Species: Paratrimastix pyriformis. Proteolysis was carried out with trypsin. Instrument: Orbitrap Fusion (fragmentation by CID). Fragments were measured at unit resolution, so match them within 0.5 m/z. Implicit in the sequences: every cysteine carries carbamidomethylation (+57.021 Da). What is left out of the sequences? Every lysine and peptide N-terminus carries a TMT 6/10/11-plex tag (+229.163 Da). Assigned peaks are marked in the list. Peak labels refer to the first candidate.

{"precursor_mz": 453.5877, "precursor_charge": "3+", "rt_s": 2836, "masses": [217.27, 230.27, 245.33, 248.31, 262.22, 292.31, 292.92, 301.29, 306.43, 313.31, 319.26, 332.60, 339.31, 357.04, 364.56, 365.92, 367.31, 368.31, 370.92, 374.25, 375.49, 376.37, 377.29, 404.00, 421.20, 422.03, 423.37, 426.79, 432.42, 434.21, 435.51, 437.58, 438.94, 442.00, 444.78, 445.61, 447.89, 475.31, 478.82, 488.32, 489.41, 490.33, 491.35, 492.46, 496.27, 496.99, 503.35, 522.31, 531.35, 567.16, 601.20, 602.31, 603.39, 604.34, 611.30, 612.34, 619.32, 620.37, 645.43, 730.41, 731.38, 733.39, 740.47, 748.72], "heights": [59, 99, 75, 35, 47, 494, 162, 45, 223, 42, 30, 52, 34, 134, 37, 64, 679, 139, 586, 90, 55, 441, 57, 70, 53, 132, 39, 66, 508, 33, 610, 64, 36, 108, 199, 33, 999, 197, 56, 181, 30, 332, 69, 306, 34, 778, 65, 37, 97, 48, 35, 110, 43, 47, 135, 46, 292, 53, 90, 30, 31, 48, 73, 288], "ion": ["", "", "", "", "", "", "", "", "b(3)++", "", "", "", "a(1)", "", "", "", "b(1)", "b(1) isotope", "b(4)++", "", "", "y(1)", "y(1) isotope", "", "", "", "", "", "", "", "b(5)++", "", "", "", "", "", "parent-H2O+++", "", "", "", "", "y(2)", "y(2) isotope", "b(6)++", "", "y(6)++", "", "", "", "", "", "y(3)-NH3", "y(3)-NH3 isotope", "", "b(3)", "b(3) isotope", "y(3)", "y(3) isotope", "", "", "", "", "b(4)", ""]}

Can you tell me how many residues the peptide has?
7 residues long.

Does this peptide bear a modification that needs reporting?
No, none.

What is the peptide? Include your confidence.
#1 HPFEENK, probability 99%

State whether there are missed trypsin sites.
None.

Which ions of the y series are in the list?
y1, y2, y3 and y6.